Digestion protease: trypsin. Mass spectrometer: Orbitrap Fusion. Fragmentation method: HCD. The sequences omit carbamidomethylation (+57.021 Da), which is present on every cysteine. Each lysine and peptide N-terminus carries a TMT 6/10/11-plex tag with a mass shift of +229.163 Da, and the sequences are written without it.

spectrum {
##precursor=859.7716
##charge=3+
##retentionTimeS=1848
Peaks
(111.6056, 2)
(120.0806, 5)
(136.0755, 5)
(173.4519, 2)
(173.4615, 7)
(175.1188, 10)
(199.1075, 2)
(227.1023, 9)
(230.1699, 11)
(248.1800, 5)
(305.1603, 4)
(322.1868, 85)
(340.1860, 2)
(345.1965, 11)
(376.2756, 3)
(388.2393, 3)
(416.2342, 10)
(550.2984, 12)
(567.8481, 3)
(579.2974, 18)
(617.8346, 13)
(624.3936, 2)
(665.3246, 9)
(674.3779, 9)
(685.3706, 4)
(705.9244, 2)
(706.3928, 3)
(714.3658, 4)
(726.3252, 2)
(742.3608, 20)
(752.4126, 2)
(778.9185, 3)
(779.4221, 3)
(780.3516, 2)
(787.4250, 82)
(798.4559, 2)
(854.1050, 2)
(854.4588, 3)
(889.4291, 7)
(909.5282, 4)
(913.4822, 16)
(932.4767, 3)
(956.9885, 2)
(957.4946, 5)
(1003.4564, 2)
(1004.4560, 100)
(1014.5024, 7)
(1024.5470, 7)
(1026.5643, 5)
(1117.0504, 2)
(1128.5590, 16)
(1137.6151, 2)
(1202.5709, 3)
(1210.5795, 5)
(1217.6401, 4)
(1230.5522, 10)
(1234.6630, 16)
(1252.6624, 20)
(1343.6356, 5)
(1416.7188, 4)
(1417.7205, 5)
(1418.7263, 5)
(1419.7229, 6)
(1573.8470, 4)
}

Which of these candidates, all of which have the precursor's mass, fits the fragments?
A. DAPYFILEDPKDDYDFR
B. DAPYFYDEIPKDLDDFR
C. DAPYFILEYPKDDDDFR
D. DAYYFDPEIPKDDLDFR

The answer is D. Matched b and y ions: 6 for A, 15 for B, 6 for C and 23 for D.

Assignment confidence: secure
Peak assignments:
y1+ +R	175.1188
y2+ +F	322.1868
y4+ +LD	550.2984
y5+ +D	665.3246
y6+ +D	780.3516
y7+ +K	1137.6151
y8+ +P	1234.6630
y8++	617.8346
y9++ +I	674.3779
y11+ +PE	1573.8470
y11++	787.4250
y16++	1117.0504
b1+ +D	345.1965
b2+ +A	416.2342
b3+ +Y	579.2974
b4+ +Y	742.3608
b5+ +F	889.4291
b6+ +D	1004.4560
b8+ +PE	1230.5522
b9+ +I	1343.6356
b12++ +PKD	956.9885
b13++ +D	1014.5024
b15++ +LD	1128.5590
y2-NH3+	305.1603
y8-NH3+	1217.6401
y11-NH3++	778.9185
a2+	388.2393
a4+	714.3658
PE-CO internal	199.1075
PE internal	227.1023
PEI internal	340.1860
PKDD internal	685.3706
PKDDL internal	798.4559
PEIPKD internal	909.5282
PKDDLD internal	913.4822
immonium F	120.0806
immonium Y	136.0755
intact tag	230.1699
y11-NH3++ M+1	779.4221
b12++ M+1	957.4946